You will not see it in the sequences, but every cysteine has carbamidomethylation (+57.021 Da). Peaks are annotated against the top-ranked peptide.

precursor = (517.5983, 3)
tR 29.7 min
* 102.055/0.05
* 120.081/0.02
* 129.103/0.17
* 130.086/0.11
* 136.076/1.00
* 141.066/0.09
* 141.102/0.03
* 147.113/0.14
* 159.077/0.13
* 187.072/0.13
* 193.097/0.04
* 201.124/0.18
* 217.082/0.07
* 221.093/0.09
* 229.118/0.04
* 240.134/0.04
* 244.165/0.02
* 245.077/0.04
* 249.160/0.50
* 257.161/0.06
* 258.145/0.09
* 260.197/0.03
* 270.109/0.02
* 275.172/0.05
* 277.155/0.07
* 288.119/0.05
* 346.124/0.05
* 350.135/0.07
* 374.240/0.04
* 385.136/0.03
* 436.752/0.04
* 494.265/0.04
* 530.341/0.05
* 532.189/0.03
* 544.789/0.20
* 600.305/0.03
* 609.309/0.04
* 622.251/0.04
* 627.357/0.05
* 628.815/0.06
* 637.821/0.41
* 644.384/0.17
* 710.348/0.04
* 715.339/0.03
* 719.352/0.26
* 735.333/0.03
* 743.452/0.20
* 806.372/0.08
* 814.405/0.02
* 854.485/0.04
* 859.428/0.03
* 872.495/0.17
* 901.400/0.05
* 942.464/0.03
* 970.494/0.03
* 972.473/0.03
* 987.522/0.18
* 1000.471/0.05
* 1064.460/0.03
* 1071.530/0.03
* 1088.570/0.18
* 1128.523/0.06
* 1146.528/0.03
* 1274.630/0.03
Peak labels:
147.113: y1+ +K
275.172: y2+ +Q
374.240: y3+ +V
530.341: y4+ +R
644.384: y5+ +N
743.452: y6+ +V
872.495: y7+ +E
436.752: y7++
987.522: y8+ +D
494.265: y8++
1088.570: y9+ +T
544.789: y9++
609.309: y10++ +E
1274.630: y11+ +G
637.821: y11++
719.352: y12++ +Y
277.155: b2+ +IY
129.103: y1-H2O+
130.086: y1-NH3+
258.145: y2-NH3+
257.161: y4-NH3++
627.357: y5-NH3+
854.485: y7-H2O+
970.494: y8-NH3+
600.305: y10-H2O++
628.815: y11-H2O++
710.348: y12-H2O++
249.160: a2+
159.077: internal GE-CO
187.072: internal GE
193.097: internal YG-CO
201.124: internal EV-CO
217.082: internal TD
221.093: internal YG
229.118: internal EV
245.077: internal DE
270.109: internal GET-H2O
288.119: internal GET
346.124: internal ETD
350.135: internal YGE
102.055: immonium E
136.076: immonium Y
Peptide call: IYGETDEVNRVQK
How sure: almost certain
Also possible: none
Formula: C66H107N19O24 | Error: -0.4 ppm | Matched intensity: 87% | Neutral mass: 1549.773 Da | Order not fixed by the main ion series: none

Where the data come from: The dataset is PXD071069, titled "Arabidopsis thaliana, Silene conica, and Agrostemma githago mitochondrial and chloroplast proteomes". Sample details: organism: Arabidopsis thaliana; strain: Col-0; material: purified chloroplasts from rosette leaves; time: about 9 weeks after sowing; medium: potting mix, short day (10 h light); extract: PreOmics iST lysis, S-trap tryptic digest. Enzyme used for proteolysis: trypsin. Tandem mass spectra were obtained on Q Exactive HF by means of HCD fragmentation.